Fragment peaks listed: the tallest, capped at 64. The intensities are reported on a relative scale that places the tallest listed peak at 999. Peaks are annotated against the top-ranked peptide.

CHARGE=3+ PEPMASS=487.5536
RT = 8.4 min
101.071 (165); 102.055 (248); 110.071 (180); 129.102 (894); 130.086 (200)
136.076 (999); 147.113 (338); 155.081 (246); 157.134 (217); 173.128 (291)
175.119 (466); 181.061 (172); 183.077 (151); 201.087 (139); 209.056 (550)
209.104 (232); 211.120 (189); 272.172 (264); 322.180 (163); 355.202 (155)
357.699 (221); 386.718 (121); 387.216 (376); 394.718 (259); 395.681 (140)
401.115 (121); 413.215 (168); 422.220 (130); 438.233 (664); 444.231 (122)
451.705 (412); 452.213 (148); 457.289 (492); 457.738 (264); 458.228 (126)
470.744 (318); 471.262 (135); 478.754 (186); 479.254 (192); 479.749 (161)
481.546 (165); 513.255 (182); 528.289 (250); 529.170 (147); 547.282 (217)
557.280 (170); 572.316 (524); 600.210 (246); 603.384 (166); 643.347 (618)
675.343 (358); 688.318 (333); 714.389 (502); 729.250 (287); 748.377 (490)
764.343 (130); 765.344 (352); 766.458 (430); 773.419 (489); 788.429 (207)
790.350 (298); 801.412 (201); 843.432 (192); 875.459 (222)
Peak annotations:
ion	m/z
y1 +R	175.119
y2 +P	272.172
y4 +GK	457.289
y5 +D	572.316
y6 +A	643.347
y6(2+)	322.180
y7 +A	714.389
y7(2+)	357.699
y8 +E	843.432
y8(2+)	422.220
y9(2+) +A	457.738
y8-18(2+)	413.215
y10-18(2+)	513.255
b2-17	183.077
b4-17	401.115
b5-18	529.170
b6-18	600.210
b7-18	729.250
a1	101.071
precursor-18(3+)	481.546
Imm-E	102.055
First choice: QACDEAEAADGKPR (prob. 0.99)
Formula: C57H93N19O24S; Calculated mass: 1459.6362 Da; Precursor error: +1.9 ppm; Explained intensity: 31%; Protein: Methionine synthase (Amuc_1961, B2UNQ8); Residues: 145-158; Taxon: Akkermansia muciniphila; Neutral mass: 1459.639 Da; Stretches of unproven order: Q1-E5, G11-K12

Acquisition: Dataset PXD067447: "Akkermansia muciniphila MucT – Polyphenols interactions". Sampled organism(s): Akkermansia muciniphila ATCC BAA-835. Experimental condition: strain: MucT (ATCC BAA-835); material: cells; medium: basal medium; treatment: vehicle control; time: 12 h. The proteins were cleaved with trypsin. Instrument: Orbitrap Exploris 480, HCD.